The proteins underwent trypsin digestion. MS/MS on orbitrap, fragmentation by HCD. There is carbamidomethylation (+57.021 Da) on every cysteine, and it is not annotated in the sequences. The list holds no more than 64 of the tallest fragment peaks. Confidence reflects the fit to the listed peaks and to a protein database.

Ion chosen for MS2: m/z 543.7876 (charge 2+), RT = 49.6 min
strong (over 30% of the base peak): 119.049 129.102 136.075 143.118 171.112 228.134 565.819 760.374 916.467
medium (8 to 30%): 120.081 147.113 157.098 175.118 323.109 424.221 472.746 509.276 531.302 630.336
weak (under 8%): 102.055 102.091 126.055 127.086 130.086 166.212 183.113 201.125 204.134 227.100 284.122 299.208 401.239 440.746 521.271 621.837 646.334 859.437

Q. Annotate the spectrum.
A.
internal VG-CO 129.102
a2 143.118
y7 760.374
y9 916.467
b3 228.134
b2 171.112
y1 175.118
y4 531.302
internal VG 157.098
y8 859.437
y5 646.334

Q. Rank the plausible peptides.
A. AVGVGGDAWVR, confident, 99%

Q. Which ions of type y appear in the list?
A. y1, y4, y5, y7, y8 and y9.

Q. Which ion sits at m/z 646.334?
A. Peak at m/z 646.334, assigned y5: the last 5 residues (DAWVR), charge 1+.